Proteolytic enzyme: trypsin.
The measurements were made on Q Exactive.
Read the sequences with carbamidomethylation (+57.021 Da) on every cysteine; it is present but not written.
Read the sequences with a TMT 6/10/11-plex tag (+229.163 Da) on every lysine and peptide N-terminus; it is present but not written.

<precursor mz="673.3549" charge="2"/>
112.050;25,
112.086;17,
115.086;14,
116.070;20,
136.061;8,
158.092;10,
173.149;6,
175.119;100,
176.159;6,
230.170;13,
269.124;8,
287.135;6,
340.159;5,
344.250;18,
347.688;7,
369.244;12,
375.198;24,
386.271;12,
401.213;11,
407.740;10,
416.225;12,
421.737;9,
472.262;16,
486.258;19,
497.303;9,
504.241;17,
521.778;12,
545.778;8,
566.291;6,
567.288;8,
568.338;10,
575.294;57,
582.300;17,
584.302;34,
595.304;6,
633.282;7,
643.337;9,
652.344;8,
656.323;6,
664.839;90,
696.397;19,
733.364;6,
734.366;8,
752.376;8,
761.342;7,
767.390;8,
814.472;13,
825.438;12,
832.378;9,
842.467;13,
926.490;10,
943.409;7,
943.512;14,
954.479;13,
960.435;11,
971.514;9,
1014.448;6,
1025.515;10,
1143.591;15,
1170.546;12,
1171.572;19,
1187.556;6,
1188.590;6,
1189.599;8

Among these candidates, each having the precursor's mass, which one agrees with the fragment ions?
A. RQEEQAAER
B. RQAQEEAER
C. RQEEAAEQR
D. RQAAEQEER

B; RQAQEEAER. Compare the matched b and y ions: 9 for A, 13 for B, 5 for C and 7 for D.

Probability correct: 99%
Marked peaks:
R-NH3 immonium: 112.086
y1-NH3: 158.092
y1: 175.119
whole tag: 230.170
y2-NH3: 287.135
y3: 375.198
b1: 386.271
b5++: 421.737
b6++: 486.258
b2-NH3: 497.303
y4: 504.241
b7++: 521.778
b3-NH3: 568.338
y5: 633.282
precursor-NH3++: 664.839
b4-NH3: 696.397
y6: 761.342
a5: 814.472
b5-NH3: 825.438
y7: 832.378
b5: 842.467
y8-NH3: 943.409
a6: 943.512
b6-NH3: 954.479
y8: 960.435
b6: 971.514
b7-NH3: 1025.515